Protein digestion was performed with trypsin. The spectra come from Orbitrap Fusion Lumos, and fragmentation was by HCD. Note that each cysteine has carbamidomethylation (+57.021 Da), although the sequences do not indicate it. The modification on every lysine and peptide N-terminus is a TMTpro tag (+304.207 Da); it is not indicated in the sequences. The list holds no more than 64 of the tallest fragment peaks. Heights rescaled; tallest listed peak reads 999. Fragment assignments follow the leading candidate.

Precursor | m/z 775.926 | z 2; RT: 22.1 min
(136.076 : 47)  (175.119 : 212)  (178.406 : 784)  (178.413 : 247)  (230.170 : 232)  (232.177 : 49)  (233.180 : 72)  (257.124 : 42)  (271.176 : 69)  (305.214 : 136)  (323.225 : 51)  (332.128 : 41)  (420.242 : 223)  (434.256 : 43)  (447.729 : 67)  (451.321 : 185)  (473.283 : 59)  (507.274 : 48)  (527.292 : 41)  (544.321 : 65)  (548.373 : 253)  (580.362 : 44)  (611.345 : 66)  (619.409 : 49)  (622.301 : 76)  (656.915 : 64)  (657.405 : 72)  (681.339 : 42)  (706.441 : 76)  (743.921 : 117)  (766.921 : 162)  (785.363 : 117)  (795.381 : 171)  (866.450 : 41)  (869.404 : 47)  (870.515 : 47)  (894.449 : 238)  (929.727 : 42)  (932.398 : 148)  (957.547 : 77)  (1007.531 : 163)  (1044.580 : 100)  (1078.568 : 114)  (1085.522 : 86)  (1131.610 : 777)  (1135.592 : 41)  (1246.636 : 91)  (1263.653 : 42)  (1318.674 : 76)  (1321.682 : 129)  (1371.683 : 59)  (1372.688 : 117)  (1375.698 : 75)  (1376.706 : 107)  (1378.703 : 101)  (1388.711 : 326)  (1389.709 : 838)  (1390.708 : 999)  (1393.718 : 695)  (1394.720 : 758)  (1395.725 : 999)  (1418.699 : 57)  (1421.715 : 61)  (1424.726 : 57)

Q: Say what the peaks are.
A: 175.119 (y1), 473.283 (y4), 544.321 (y5), 657.405 (y6), 870.515 (y8), 957.547 (y9), 1044.580 (y10), 1131.610 (y11), 420.242 (b1), 507.274 (b2), 681.339 (b4), 795.381 (b5), 894.449 (b6), 1007.531 (b7), 1078.568 (b8), 1135.592 (b9), 1263.653 (b10), 271.176 (y2-NH3), 527.292 (y5-NH3), 866.450 (a6), 766.921 (precursor-H2O(2+)), 257.124 (internal AGQ), 305.214 (tag ion)

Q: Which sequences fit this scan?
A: DSSSNVLAGQLR
P(correct): 0.99
Runners-up: -

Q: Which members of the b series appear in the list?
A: b1, b2, b4, b5, b6, b7, b8, b9 and b10.

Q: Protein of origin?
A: Nicotinate phosphoribosyltransferase (NAPRT, Q6XQN6), residues 192 to 203.